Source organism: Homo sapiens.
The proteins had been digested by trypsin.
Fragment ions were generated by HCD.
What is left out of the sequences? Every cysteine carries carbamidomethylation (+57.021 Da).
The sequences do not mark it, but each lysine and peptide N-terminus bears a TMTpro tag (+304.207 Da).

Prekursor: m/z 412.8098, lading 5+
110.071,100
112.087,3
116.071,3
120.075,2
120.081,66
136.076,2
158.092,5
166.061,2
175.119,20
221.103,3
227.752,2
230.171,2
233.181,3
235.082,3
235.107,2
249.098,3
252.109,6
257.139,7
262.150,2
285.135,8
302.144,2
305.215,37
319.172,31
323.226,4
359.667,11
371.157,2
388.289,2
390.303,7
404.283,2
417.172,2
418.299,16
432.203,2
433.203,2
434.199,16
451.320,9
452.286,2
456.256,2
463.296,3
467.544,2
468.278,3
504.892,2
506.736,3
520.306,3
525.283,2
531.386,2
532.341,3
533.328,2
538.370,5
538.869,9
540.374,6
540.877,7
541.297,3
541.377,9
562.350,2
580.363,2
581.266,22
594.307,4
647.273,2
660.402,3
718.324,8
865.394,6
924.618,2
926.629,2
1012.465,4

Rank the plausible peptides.
1. LNQHNHFFHFDGSR (confidence 0.99)

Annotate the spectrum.
175.119	y1
262.150	y2
319.172	y3
434.199	y4
581.266	y5
718.324	y6
359.667	y6²⁺
865.394	y7
433.203	y7²⁺
1012.465	y8
506.736	y8²⁺
467.544	y11³⁺
418.299	b1
532.341	b2
660.402	b3
456.256	b5²⁺
158.092	y1-NH3
302.144	y3-NH3
417.172	y4-NH3
390.303	a1
252.109	int HN
257.139	int HF-CO
285.135	int HF
432.203	int HFF
110.071	H immonium
112.087	R-NH3 immonium
120.081	F immonium
305.215	cleaved tag

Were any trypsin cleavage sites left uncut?
None were missed.

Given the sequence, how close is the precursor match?
The mass error is +1.4 ppm, as the calculated m/z is 412.8092.

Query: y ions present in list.
y1, y2, y3, y4, y5, y6, y7, y8 and y11.

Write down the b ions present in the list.
b1, b2, b3 and b5.